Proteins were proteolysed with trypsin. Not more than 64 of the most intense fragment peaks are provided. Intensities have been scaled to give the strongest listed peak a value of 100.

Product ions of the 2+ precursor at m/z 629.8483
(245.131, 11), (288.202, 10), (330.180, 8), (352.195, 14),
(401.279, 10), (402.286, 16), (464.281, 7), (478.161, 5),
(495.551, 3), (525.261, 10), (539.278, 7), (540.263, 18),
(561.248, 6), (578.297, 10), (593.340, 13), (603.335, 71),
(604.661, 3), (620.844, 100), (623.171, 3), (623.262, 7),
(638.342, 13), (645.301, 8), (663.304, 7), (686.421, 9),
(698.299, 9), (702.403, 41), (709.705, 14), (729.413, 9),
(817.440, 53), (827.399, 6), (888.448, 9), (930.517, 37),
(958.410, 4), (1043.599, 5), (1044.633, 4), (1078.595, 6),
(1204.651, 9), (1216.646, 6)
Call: QSIIDVSDIIR
Confidence: near certain, 99%
Other possibilities: -
Calculated monoisotopic mass: 1257.6929 Da
Mass error: -8.6 ppm
Intensity explained: 63%
Order not shown by the fragments: Q1-S2, S7-D8, I10-R11
Fragment annotation:
ion	m/z
y2	288.202
y3	401.279
b5-H2O	539.278
b5-NH3	540.263
y5	603.335
parent-H2O 2+	620.844
b6-H2O	638.342
y6	702.403
y7	817.440
y8	930.517
y9	1043.599